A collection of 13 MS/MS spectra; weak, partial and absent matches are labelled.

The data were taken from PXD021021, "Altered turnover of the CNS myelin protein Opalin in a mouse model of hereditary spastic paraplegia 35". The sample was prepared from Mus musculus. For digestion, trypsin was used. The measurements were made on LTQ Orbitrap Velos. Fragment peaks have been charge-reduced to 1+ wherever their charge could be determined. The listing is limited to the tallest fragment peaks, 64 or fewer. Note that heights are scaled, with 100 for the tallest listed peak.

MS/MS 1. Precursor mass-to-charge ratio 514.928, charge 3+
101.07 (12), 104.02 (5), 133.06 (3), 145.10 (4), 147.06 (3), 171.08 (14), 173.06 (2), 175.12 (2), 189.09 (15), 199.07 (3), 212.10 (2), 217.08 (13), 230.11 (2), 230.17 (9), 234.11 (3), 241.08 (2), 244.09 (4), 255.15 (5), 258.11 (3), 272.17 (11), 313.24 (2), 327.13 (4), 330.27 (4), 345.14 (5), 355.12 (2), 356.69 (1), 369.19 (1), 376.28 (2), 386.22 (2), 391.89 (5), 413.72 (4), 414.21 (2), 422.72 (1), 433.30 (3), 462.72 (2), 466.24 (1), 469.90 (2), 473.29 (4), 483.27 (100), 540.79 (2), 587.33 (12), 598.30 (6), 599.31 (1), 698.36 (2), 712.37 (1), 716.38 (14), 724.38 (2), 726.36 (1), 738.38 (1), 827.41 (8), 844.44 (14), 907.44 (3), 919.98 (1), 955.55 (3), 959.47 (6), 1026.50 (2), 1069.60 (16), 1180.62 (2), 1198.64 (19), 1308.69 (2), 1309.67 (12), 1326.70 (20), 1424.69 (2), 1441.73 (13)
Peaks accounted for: immonium Q (101.07), y1 (175.12), a2 (189.09), b2-H2O (199.07), int PN (212.10), b2 (217.08), int QE-CO (230.11), intact tag (230.17), int DQ (244.09), y2-NH3 (255.15), int QE (258.11), y2 (272.17), b3-H2O (327.13), b3 (345.14), y3-NH3 (369.19), y3 (386.22), y4-NH3 (466.24), int K(+229.16)D (473.29), y4 (483.27), int NK(+229.16)D (587.33), y5 (598.30), int ENK(+229.16)D (716.38), y6 (955.55), y7 (1069.60), y8-H2O (1180.62), y8 (1198.64), y9-H2O (1308.69), y9-NH3 (1309.67), y9 (1326.70), y10-NH3 (1424.69), y10 (1441.73)
Peptide: TDQENK(+229.16)DPNPR
Posterior probability: 99%

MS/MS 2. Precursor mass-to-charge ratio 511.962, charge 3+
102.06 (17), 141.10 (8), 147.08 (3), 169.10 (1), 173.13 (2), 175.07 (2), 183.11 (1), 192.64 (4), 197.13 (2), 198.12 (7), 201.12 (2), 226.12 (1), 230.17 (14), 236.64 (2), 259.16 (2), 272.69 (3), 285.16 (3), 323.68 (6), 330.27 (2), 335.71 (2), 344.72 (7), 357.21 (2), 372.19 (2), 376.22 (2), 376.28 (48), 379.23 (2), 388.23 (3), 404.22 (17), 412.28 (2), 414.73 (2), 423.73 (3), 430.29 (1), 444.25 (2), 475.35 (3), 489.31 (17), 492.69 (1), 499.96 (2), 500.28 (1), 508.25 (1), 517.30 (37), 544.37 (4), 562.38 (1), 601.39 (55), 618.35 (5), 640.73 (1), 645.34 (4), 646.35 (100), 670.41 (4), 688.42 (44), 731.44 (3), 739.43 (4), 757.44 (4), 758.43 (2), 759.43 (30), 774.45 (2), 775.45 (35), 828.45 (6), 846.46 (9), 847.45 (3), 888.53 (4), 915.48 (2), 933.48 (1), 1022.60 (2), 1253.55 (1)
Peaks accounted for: immonium E (102.06), int S(-18.01)V-CO (141.10), int SS-CO (147.08), int S(-18.01)V (169.10), int LS-CO (173.13), int SS (175.07), int LS-H2O (183.11), int LS (201.12), int GS(-18.01)V (226.12), intact tag (230.17), y3++ (272.69), y5-H2O++ (335.71), y5++ (344.72), a1 (376.22), y1 (376.28), y6-H2O++ (379.23), y6++ (388.23), b1 (404.22), y2 (475.35), a2 (489.31), y8-H2O++ (500.28), b2 (517.30), y3 (544.37), y4 (601.39), a3 (618.35), b3 (646.35), y5-H2O (670.41), y5 (688.42), a4 (731.44), y6-H2O (757.44), y6-NH3 (758.43), b4 (759.43), y6 (775.45), b5-H2O (828.45), b5 (846.46), y7 (888.53), b6-H2O (915.48)
Peptide: (+229.16)-C(+71.04)IELSSGS(-18.01)VK(+229.16)
Posterior probability: 75%
Close rivals: (+229.16)-C(+71.04)IELSS(-18.01)GSVK(+229.16), 10%; something else, 15%
Localization is not certain.

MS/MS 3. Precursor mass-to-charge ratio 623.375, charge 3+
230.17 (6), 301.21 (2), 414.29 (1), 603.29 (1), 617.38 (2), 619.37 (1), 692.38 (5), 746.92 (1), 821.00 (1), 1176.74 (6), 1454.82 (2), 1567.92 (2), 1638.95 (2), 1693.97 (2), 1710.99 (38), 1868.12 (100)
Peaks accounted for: intact tag (230.17), b1 (301.21), b2 (414.29), prec-H2O+++ (617.38), y3 (619.37), b4 (692.38), b9++ (746.92), y6 (1176.74), y8 (1454.82), y9 (1567.92), prec (1868.12)
Peptide: (+229.16)-ALYS(+27.99)SIK(+229.16)NEK(+229.16)
Posterior probability: 40%
Close rivals: something else, 60%

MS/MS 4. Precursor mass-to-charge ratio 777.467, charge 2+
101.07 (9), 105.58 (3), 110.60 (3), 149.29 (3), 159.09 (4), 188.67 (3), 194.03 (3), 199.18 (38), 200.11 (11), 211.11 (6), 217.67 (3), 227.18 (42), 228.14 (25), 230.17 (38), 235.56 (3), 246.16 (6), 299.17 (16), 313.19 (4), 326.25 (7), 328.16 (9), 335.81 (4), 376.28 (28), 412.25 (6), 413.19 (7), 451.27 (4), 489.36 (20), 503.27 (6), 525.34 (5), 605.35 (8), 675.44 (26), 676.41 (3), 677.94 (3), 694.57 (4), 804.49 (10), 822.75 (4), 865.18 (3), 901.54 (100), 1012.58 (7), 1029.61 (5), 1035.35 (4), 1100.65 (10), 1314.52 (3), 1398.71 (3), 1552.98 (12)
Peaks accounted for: immonium Q (101.07), immonium W (159.09), a2 (199.18), int QA (200.11), b2 (227.18), int VQ (228.14), intact tag (230.17), int VQA (299.17), b3 (326.25), int QAQ (328.16), y1 (376.28), int PEW (413.19), y5++ (451.27), y2 (489.36), b5 (525.34), y3 (675.44), y4 (804.49), y5 (901.54), y6-NH3 (1012.58), y6 (1029.61)
Peptide: IIVQAQPEWLK(+229.16)
Posterior probability: 99%

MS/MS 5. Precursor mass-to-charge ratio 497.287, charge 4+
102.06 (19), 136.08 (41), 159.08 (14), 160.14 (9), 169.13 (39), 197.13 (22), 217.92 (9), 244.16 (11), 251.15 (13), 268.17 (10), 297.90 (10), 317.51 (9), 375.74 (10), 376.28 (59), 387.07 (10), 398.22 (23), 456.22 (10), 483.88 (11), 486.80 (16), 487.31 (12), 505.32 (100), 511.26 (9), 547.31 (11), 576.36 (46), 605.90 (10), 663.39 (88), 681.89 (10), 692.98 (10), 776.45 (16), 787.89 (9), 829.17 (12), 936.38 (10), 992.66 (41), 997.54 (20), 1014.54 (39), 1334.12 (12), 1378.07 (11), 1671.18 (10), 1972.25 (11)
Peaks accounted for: immonium E (102.06), immonium Y (136.08), int SA (159.08), int PV-CO (169.13), int PV (197.13), b2 (251.15), int APV (268.17), y1 (376.28), b3 (398.22), y7++ (486.80), y2-H2O (487.31), y2 (505.32), y3 (576.36), y4 (663.39), b9 (1014.54)
Peptide: IHFPLATYAPVISAEK(+229.16)
Posterior probability: 90%

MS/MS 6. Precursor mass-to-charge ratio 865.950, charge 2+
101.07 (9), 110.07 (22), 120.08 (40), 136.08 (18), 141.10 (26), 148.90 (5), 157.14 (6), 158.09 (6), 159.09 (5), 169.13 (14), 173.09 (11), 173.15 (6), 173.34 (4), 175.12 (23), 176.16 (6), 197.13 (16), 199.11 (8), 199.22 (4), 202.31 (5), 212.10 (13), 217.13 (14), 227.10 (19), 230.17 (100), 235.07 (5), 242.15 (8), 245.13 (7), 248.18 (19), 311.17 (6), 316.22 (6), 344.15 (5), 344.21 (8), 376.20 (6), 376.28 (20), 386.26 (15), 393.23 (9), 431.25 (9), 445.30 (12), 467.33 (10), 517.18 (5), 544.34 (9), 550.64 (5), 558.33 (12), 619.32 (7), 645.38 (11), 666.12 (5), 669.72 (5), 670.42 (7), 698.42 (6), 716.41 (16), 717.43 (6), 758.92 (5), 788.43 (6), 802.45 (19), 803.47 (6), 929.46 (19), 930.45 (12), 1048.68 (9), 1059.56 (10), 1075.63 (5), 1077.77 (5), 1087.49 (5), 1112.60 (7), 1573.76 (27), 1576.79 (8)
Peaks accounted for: immonium F (120.08), immonium Y (136.08), y1-NH3 (158.09), y1 (175.12), intact tag (230.17), y3-NH3 (376.20), y3 (393.23), b2 (445.30), y5 (619.32), b5 (802.45), y7 (929.46), b7 (1112.60)
Peptide: SK(+229.16)IEDYFPEFAR
Posterior probability: 60%
Close rivals: something else, 40%

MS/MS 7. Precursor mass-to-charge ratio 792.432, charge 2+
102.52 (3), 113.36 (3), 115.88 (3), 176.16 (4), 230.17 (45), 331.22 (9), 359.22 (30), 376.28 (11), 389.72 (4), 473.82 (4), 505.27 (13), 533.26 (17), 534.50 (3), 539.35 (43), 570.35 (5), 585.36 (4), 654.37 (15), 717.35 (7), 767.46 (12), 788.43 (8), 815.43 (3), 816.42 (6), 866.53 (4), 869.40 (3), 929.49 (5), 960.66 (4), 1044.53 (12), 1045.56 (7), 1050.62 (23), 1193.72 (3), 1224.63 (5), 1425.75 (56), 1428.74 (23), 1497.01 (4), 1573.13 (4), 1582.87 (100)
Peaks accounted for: intact tag (230.17), a1 (331.22), b1 (359.22), y1 (376.28), a2 (505.27), b2 (533.26), y2 (539.35), y3 (654.37), b4 (717.35), y4 (767.46), a5 (788.43), b5 (816.42), y5 (866.53), b7 (1044.53), y7 (1050.62), prec (1582.87)
Peptide: (+229.16)-EC(+71.04)PSVLDYK(+229.16) at M+1
Posterior probability: 99%

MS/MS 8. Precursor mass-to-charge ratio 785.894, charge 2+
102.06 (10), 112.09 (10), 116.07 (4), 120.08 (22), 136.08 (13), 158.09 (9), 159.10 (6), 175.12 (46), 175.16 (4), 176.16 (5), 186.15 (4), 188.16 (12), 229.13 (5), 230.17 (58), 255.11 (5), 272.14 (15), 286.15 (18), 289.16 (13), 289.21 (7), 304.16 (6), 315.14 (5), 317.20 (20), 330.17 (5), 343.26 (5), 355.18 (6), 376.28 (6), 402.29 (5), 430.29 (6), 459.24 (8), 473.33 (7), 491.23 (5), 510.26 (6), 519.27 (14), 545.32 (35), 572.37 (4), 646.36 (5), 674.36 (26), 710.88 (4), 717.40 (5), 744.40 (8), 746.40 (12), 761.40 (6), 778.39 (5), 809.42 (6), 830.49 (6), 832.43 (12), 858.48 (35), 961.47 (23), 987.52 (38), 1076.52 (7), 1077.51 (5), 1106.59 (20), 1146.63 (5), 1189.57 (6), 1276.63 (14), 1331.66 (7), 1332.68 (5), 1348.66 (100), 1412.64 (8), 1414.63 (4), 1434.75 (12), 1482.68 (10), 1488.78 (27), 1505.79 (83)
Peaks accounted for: immonium E (102.06), immonium R-NH3 (112.09), immonium F (120.08), y1-NH3 (158.09), y1 (175.12), intact tag (230.17), y2-NH3 (272.14), y2 (289.16), a1 (289.21), b1 (317.20), a2 (402.29), b2 (430.29), y4-CH4SO (519.27), b3 (545.32), a4 (646.36), b4 (674.36), y6-CH4SO (761.40), a6 (830.49), y7-CH4SO (832.43), b6 (858.48), y8-CH4SO (961.47), b7 (987.52)
Peptide: (+229.16)-SLDEAIEFM(+15.99)NR at M+1
Posterior probability: 99%

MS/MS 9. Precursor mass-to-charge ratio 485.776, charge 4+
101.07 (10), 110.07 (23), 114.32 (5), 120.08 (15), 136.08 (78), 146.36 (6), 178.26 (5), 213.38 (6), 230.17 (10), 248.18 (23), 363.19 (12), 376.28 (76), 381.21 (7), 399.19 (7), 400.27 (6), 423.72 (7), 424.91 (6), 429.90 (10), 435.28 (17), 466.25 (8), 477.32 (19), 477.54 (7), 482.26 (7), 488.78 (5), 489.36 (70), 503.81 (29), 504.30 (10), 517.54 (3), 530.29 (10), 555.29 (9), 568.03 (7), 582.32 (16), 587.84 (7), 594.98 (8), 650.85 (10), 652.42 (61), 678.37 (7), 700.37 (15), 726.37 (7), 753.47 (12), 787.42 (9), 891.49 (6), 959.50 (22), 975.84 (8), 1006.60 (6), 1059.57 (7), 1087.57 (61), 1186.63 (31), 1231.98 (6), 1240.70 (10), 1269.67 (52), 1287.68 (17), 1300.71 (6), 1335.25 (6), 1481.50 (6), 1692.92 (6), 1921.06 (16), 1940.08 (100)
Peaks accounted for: immonium H (110.07), immonium Y (136.08), intact tag (230.17), y1 (376.28), b6++ (423.72), y2 (489.36), b3 (555.29), y3 (652.42), b11++ (726.37), y4 (753.47), b7 (959.50), prec (1940.08)
Peptide: (+229.16)-MGHPHGLQ(+0.98)VTYLK(+229.16)
Posterior probability: 70%
Close rivals: (+229.16)-MGHPHGLQVTYLK(+229.16) at M+1, 20%
The 1 Da shift has two readings: isotope or deamidation.

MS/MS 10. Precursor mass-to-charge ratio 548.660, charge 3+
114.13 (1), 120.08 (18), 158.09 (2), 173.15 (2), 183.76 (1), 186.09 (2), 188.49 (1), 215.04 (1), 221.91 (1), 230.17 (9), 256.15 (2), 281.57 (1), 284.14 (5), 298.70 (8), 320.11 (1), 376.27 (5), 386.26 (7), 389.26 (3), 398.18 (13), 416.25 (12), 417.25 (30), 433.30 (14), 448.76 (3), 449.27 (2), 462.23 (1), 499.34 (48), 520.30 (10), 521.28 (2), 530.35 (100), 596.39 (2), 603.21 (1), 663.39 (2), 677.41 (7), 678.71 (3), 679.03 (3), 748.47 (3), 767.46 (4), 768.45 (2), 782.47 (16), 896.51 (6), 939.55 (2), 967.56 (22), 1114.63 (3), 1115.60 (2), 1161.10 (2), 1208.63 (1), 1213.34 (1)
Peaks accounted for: immonium F (120.08), int NA-CO (158.09), int NA (186.09), intact tag (230.17), int PW (284.14), y1 (376.27), b2 (386.26), int PWN (398.18), y2 (433.30), b3 (499.34), y3 (530.35), b4 (596.39), y4 (677.41), y5 (748.47), b5 (782.47), b6 (896.51), b7 (967.56), b8 (1114.63)
Peptide: (+229.16)-GVLPWNAFPGK(+229.16)
Posterior probability: 99%

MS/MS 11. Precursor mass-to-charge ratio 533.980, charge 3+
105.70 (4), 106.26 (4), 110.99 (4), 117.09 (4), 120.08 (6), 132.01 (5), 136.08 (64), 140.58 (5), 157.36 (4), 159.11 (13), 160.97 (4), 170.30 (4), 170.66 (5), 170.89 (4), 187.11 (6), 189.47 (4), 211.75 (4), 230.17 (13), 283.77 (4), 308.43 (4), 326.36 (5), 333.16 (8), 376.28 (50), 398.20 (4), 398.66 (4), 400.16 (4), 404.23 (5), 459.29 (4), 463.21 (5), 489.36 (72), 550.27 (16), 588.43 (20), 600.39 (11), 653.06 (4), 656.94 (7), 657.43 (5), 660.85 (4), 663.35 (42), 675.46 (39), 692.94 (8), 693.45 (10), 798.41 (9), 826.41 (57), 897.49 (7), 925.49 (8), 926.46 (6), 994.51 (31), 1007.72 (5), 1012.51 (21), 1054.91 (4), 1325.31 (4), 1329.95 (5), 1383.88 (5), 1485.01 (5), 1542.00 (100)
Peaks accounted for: immonium Y (136.08), int VS-CO (159.11), int VS (187.11), intact tag (230.17), y1 (376.28), y2 (489.36), b4 (550.27), y3 (588.43), b5 (663.35), y4 (675.46), a6 (798.41), b6 (826.41), a7 (897.49), b7 (925.49), b8 (1012.51)
Peptide: TRYEIYVSVLK(+229.16)
Posterior probability: 99%

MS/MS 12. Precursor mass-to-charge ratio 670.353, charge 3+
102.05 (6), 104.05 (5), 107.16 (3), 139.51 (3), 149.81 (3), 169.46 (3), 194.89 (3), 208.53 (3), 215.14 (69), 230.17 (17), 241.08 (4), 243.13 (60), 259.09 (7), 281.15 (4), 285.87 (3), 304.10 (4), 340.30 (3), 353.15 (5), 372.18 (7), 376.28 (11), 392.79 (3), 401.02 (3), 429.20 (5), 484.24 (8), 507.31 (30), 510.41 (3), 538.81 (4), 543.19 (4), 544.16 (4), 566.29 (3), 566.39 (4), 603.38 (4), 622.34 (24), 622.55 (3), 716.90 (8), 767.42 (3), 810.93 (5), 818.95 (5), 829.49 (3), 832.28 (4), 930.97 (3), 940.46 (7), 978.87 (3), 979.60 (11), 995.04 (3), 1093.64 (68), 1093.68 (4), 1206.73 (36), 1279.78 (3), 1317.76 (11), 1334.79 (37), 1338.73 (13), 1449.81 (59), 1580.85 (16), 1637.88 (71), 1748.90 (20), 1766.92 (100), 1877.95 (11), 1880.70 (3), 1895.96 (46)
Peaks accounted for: immonium E (102.05), immonium M (104.05), a2 (215.14), intact tag (230.17), int EE-H2O (241.08), b2 (243.13), int EE (259.09), int GMD (304.10), b3 (372.18), y1 (376.28), b4 (429.20), y2 (507.31), y5-NH3++ (538.81), y3 (622.34), y8-NH3++ (716.90), y10-NH3++ (810.93), y4 (979.60), y5 (1093.64), y6 (1206.73), y7-NH3 (1317.76), y7 (1334.79), y8 (1449.81), y9 (1580.85), y10 (1637.88), y11-H2O (1748.90), y11 (1766.92), y12-H2O (1877.95), y12 (1895.96)
Peptide: IEEGMDQINK(+229.16)DMK(+229.16)
Posterior probability: 99%

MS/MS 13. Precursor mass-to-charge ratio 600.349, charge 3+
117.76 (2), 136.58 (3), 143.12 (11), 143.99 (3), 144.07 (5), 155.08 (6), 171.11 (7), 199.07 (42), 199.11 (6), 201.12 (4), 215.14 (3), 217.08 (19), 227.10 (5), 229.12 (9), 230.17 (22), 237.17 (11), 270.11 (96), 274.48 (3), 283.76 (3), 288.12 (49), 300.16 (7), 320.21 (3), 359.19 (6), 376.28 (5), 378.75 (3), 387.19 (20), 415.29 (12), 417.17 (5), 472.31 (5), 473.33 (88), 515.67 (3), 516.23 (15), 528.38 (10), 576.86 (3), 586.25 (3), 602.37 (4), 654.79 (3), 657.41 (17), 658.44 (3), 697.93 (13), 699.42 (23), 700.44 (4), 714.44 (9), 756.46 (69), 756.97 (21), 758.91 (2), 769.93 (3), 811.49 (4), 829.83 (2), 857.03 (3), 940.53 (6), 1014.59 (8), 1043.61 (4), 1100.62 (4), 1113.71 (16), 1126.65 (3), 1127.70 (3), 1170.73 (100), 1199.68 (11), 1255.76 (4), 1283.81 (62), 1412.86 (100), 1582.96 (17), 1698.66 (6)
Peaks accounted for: int AV-CO (143.12), int GP (155.08), int AV (171.11), b2-H2O (199.07), int PE-CO (199.11), int VE-CO (201.12), b2 (217.08), int PE (227.10), int VE (229.12), intact tag (230.17), y2++ (237.17), b3-H2O (270.11), b3 (288.12), int AVE (300.16), a4 (359.19), y1 (376.28), b4 (387.19), int GK(+229.16) (415.29), int GK(+229.16)G (472.31), y2 (473.33), b5 (516.23), int LGK(+229.16) (528.38), y7-H2O++ (576.86), y3 (602.37), int ELGK(+229.16) (657.41), y9-H2O++ (697.93), y4 (699.42), b9 (1100.62), y6 (1113.71), y7 (1170.73), y8 (1283.81), y9 (1412.86), y11 (1582.96)
Peptide: DTAVELGK(+229.16)GPEPK(+229.16)
Posterior probability: 99%